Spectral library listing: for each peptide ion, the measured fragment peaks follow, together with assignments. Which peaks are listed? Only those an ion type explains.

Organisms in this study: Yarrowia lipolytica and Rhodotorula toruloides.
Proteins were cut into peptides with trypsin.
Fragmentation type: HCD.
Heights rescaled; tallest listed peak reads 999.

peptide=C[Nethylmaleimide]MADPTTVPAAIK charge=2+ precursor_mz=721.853
(897.538, 999) y9
(332.109, 491) a2
(499.323, 372) y5
(360.104, 370) b2
(1083.601, 355) y11
(1012.564, 353) y10
(546.169, 306) b4
(431.141, 230) b3
(449.273, 97) y9++
(201.068, 82) a1
(147.112, 68) y1
(699.441, 66) y7
(800.485, 60) y8
(353.216, 59) internal PAAI
(129.102, 53) y1-H2O
(598.395, 40) y6
(318.111, 33) internal MAD
(240.133, 30) internal PAA
Assignment confidence: near certain

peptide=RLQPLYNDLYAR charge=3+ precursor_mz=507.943
(398.250, 999) b3
(608.386, 563) b5
(914.435, 473) y7
(751.372, 450) y6
(136.075, 356) Y immonium
(409.218, 346) y3
(637.328, 280) y5
(522.303, 241) y4
(771.449, 206) b6
(1000.520, 195) b8
(897.409, 193) y7-NH3
(175.118, 124) y1
(246.155, 111) y2
(248.154, 99) b4++
(580.394, 85) a5
(734.345, 75) y6-NH3
(562.789, 56) y9++
(743.452, 51) a6
(603.274, 50) internal PLYND
(199.628, 43) b3++
(393.140, 36) internal YND
(495.304, 30) b4
Assignment confidence: near certain

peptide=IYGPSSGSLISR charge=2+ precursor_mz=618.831
(960.508, 999) y10
(249.158, 425) a2
(452.247, 332) y9++
(480.758, 272) y10++
(903.485, 241) y9
(136.075, 227) Y immonium
(806.434, 194) y8
(719.404, 193) y7
(277.153, 166) b2
(1123.565, 161) y11
(632.369, 145) y6
(562.291, 130) y11++
(199.179, 129) internal LI-CO
(471.750, 92) y10-H2O++
(943.474, 88) y10-NH3
(175.118, 66) y1
(227.174, 65) internal LI
(472.241, 60) y10-NH3++
(334.174, 60) b3
(127.086, 54) internal GP-CO
(242.114, 47) internal GPS
(155.080, 46) internal GP
(185.091, 39) internal PS
(262.149, 32) y2
(258.142, 31) internal GSL
Assignment confidence: near certain

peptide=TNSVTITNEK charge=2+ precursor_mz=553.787
(705.379, 999) y6
(891.480, 912) y8
(216.098, 395) b2
(491.248, 304) y4
(285.120, 243) b3-H2O
(804.452, 226) y7
(604.334, 202) y5
(544.780, 181) prec-H2O++
(437.240, 163) y8-H2O++
(303.131, 131) b3
(129.102, 81) y1-H2O
Assignment confidence: near certain